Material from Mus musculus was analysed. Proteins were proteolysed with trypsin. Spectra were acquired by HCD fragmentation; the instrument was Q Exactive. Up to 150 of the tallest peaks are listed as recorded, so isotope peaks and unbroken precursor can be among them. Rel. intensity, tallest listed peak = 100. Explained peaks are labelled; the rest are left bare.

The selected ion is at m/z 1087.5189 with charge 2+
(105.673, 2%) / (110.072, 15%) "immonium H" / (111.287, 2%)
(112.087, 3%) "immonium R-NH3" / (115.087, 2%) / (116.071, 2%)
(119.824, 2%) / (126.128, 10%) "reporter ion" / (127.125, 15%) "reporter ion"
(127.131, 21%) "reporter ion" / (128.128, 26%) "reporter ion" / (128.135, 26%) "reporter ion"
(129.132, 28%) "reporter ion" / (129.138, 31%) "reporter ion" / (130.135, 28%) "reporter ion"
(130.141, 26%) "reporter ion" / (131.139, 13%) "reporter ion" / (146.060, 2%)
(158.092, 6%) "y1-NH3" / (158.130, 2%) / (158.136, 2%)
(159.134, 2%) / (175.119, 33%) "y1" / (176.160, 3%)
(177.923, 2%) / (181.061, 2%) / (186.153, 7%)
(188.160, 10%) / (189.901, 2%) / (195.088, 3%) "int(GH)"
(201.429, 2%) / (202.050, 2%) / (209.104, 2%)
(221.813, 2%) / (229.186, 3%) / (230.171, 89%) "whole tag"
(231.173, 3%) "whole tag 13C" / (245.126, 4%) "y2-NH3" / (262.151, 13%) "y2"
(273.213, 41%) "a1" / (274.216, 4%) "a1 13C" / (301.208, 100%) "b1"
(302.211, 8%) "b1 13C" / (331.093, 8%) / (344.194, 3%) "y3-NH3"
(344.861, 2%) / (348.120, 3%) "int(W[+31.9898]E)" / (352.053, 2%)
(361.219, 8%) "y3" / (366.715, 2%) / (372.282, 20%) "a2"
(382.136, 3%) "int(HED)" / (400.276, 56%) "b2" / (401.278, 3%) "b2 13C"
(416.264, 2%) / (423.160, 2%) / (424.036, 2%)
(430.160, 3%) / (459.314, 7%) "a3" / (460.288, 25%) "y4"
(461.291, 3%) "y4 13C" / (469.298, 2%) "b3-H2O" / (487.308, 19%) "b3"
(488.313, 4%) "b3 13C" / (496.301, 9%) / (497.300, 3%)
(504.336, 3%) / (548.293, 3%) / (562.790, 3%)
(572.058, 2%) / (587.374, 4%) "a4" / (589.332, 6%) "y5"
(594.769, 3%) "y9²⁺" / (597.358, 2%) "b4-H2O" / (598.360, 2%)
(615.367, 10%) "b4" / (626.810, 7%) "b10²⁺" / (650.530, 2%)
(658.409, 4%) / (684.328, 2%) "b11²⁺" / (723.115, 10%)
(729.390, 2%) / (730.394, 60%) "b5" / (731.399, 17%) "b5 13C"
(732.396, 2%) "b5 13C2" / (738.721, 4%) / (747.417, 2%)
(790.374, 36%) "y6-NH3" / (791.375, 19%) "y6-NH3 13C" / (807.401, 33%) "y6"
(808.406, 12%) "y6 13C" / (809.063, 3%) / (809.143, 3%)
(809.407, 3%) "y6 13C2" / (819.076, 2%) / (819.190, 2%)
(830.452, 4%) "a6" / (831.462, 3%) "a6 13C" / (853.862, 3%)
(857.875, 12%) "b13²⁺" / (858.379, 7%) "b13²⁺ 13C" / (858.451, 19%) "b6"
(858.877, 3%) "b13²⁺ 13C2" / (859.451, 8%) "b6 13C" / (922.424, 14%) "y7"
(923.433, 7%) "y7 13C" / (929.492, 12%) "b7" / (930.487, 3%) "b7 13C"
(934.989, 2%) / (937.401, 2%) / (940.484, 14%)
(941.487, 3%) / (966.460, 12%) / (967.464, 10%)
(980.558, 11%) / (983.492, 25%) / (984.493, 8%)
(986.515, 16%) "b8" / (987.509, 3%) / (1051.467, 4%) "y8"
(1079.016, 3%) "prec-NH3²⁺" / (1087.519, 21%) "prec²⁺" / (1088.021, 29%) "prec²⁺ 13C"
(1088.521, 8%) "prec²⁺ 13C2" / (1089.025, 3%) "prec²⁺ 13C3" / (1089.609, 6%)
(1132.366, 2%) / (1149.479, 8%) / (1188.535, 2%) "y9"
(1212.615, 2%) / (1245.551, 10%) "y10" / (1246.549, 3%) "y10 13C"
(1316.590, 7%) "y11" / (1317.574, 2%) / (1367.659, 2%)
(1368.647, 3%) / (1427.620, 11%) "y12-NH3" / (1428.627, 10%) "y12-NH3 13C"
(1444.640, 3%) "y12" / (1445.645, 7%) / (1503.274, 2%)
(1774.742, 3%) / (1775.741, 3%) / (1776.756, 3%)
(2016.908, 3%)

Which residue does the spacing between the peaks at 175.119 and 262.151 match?
The interval measures 87.032 and matches serine (S), residue mass 87.032.

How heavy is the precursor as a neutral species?
The neutral mass is 2173.023 Da, from (m/z − 1.00728) × 2.

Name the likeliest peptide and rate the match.
[+229.1629]-AVSQDQAGHEDW[+31.9898]EVVSR, good, 90%

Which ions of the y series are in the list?
y1, y2, y3, y4, y5, y6, y7, y8, y9, y10, y11 and y12.

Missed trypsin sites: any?
The peptide contains none.

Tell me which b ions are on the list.
b1, b2, b3, b4, b5, b6, b7, b8, b10, b11 and b13.